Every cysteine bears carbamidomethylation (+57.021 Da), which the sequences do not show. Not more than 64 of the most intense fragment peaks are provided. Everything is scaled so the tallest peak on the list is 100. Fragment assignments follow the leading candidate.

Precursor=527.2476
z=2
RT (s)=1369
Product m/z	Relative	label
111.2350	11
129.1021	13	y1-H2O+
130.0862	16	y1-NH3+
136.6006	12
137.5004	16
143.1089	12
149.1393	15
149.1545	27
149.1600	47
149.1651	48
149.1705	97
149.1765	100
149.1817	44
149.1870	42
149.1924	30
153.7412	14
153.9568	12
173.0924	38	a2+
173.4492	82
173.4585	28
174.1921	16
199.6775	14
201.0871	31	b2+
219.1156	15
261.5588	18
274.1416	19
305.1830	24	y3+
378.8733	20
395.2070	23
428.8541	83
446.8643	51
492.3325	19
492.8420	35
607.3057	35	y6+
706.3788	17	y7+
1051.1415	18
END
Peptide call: AEM[Oxidation]VNTSTGK
Probability correct: 0.90
Elemental formula: C41H72N12O18S
Calculated mass: 1052.4808 Da
Precursor error: -0.2 ppm
Intensity explained: 15%
Cleavages seen: 4 of 9
From protein: Fusobacterium outer membrane protein family (HMPREF0397_1154, D5RD69)
Residues: 385-394
Neutral mass: 1052.481 Da
Order not shown by the fragments: A1-E2, N5-S7, T8-K10

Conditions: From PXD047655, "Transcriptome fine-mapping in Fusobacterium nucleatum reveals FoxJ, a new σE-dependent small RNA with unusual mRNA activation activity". Organism(s): Fusobacterium nucleatum subsp. nucleatum ATCC 23726. Sample details: strain: ATCC 23726; material: cells; genome: NZ_CP028109.1. The protein sample was treated with trypsin for digestion. For these measurements the instrument was Orbitrap Fusion and fragmentation was done by HCD.